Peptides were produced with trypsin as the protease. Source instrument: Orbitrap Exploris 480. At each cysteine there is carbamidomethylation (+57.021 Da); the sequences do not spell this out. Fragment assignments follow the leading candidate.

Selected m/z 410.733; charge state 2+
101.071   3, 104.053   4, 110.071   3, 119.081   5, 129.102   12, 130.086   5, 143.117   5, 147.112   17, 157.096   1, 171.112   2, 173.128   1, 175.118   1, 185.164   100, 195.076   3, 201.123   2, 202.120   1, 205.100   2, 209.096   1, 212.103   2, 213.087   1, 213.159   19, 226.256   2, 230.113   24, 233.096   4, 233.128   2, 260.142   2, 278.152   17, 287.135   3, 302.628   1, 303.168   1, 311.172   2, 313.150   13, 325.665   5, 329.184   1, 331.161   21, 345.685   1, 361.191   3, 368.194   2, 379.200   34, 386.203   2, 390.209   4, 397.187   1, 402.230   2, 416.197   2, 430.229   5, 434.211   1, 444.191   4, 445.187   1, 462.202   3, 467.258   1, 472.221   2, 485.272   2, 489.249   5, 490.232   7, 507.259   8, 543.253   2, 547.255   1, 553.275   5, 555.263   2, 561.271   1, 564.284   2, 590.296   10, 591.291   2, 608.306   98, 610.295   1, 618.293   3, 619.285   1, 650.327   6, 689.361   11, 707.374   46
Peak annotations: 147.11 -> y(1) | 278.15 -> y(2) | 379.20 -> y(3) | 507.26 -> y(4) | 608.31 -> y(5) | 707.37 -> y(6) | 213.16 -> b(2) | 129.10 -> y(1)-H2O | 130.09 -> y(1)-NH3 | 260.14 -> y(2)-H2O | 361.19 -> y(3)-H2O | 489.25 -> y(4)-H2O | 490.23 -> y(4)-NH3 | 590.30 -> y(5)-H2O | 689.36 -> y(6)-H2O | 185.16 -> a(2) | 173.13 -> internal-VT-CO | 201.12 -> internal-VT | 202.12 -> internal-TQ-CO | 205.10 -> internal-TM-CO | 212.10 -> internal-TQ-H2O | 230.11 -> internal-TQ | 233.10 -> internal-TM | 311.17 -> internal-VTQ-H2O | 313.15 -> internal-TQT-H2O | 329.18 -> internal-VTQ | 331.16 -> internal-TQT | 430.23 -> internal-VTQT | 462.20 -> internal-TQTM | 101.07 -> Imm-Q | 104.05 -> Imm-M
Best hit: IVTQTMK
Reliability: 99%
Also possible: none in contention
Formula: C35H65N9O11S
Monoisotopic mass: 819.4524 Da
Protein: Beta-lactoglobulin (LGB, P02754)
Position in protein: 18-24
Organism: Bos taurus
Specificity: one end was not made by the enzyme
Residues the ladder does not order: none